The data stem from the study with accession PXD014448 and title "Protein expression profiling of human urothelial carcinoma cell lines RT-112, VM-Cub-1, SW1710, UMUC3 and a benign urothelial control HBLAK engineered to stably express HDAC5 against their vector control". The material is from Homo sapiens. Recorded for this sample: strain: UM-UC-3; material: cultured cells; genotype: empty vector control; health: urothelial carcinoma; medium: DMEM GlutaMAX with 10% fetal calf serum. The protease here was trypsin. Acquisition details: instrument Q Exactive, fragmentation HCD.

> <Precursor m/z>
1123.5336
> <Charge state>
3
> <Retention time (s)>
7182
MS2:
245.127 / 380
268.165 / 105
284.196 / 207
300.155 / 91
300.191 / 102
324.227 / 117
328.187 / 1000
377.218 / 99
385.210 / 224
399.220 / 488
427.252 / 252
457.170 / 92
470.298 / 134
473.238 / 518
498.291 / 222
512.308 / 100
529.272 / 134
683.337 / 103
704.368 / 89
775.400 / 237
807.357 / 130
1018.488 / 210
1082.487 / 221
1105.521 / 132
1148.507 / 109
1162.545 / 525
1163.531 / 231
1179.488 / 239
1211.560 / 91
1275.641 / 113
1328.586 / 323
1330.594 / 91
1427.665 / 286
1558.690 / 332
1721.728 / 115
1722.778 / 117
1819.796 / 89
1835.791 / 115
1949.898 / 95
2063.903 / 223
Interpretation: C[Carbamidomethyl]LFGNQIC[Carbamidomethyl]GEPAILLYDELGSGADASATQAAR - uncertain, 60%
Matched peaks:
529.272,y5-NH3
704.368,y7
775.400,y8
1018.488,y11
1105.521,y12
1162.545,y13
1179.488,b10
1275.641,y14